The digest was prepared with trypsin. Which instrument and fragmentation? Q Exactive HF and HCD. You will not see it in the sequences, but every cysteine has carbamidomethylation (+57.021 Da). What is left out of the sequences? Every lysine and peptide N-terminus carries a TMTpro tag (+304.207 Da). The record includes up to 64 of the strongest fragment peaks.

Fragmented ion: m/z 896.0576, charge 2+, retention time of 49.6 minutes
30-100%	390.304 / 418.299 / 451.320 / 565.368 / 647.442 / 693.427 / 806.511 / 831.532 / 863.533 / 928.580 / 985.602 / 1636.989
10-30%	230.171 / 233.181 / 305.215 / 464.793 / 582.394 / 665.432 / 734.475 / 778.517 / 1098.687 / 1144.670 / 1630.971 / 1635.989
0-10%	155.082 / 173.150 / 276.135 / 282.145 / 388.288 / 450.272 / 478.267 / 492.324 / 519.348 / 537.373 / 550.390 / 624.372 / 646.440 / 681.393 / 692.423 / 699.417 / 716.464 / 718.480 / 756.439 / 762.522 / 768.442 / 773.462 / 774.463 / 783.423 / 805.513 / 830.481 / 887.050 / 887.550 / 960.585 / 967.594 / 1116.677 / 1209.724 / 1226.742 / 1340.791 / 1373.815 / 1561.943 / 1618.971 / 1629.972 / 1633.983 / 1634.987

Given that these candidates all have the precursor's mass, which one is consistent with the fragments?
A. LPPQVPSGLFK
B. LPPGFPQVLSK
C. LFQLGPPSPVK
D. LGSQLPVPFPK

(C)

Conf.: confident, 99%
Fragment assignments:
- 451.32: y1
- 550.39: y2
- 647.44: y3
- 734.48: y4
- 831.53: y5
- 928.58: y6
- 464.79: y6 2+
- 985.60: y7
- 1098.69: y8
- 1226.74: y9
- 1373.82: y10
- 418.30: b1
- 565.37: b2
- 693.43: b3
- 806.51: b4
- 863.53: b5
- 960.59: b6
- 1144.67: b8
- 1340.79: b10
- 716.46: y4-H2O
- 967.59: y7-H2O
- 1209.72: y9-NH3
- 390.30: a1
- 537.37: a2
- 665.43: a3
- 778.52: a4
- 1116.68: a8
- 887.05: prec-H2O 2+
- 887.55: prec-NH3 2+
- 155.08: int. GP
- 276.14: int. FQ
- 282.15: int. PPS
- 478.27: int. PPSPV
- 305.22: cleaved tag